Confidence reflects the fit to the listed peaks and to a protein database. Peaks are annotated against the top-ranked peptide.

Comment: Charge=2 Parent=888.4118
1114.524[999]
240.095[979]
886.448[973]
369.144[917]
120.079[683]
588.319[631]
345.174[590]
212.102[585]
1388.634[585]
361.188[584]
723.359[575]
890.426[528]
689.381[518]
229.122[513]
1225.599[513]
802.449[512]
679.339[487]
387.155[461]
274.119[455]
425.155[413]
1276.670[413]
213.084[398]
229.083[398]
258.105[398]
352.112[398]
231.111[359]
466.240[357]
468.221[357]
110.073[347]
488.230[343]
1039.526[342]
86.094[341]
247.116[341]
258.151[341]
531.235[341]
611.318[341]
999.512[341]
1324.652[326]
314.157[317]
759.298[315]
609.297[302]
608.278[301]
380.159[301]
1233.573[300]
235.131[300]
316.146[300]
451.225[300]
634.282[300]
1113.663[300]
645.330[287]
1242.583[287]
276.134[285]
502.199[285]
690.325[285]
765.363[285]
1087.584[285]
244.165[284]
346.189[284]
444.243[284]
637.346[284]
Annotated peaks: 723.359 y6 | 999.512 y8 +IY | 1114.524 y9 +D | 1242.583 y10 +Q | 258.105 b2 +EQ | 345.174 y3-18 | 444.243 y4-18 | 240.095 b2-18 | 759.298 b6-18 | 316.146 int. VES | 86.094 Imm-L/I | 120.079 Imm-F
Best match: EQEFQDIYNFVESK
Confidence: high
PTMs: none
Molecular formula: C80H114N18O28
Calculated monoisotopic mass: 1774.8050 Da
Precursor mass error: +2.3 ppm
Intensity explained: 24%
Bonds covered: 5 of 13
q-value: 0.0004
Protein: Origin recognition complex subunit 1 (ORC1, Q13415)
Protein positions: 508-521
Neutral mass: 1774.809 Da

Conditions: In terms of species, the sample is from Homo sapiens. Recorded for this sample: material: induced pluripotent stem cells; strain: 32R1-P32. For digestion, trypsin was used. Acquisition was done on TripleTOF 5600.